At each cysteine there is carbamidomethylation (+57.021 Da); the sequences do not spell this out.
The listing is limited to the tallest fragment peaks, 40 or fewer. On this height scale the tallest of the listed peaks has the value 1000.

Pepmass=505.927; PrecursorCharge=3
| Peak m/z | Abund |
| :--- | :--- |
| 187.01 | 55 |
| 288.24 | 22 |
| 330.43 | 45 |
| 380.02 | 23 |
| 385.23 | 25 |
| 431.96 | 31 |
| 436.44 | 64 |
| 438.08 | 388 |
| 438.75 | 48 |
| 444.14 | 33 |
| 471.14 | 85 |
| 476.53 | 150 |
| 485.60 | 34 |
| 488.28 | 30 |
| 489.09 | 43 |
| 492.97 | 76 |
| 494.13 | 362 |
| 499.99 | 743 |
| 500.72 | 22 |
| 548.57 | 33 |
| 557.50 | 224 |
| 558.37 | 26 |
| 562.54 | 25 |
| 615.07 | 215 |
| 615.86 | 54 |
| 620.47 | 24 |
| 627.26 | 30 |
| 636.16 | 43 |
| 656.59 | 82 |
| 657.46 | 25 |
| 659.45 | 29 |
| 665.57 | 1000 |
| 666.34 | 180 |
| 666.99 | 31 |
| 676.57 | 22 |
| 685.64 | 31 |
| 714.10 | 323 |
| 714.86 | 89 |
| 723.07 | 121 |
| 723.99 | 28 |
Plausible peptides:
* ADTDELLVHDFLK	0.99
Mods: none; Molecular formula: C68H106N16O23; Explained intensity: 61%; Bonds covered: 7 of 12; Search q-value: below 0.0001; Order not fixed by the main ion series: L7-V8, H9-K13
Marked peaks: 659.45: y5 | 436.44: y7²⁺ | 492.97: y8²⁺ | 557.50: y9²⁺ | 615.07: y10²⁺ | 665.57: y11²⁺ | 723.07: y12²⁺ | 187.01: b2 | 288.24: b3 | 656.59: y11-H2O²⁺ | 714.10: y12-H2O²⁺ | 385.23: b4-H2O | 499.99: parent-H2O³⁺

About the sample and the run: The analysed material came from Magallana gigas. Sample details: material: gill mitochondria; extract: phosphoprotein-enriched mitochondrial proteins. The enzyme used for digestion was trypsin. Fragments were measured at unit resolution, so match them within 0.5 m/z.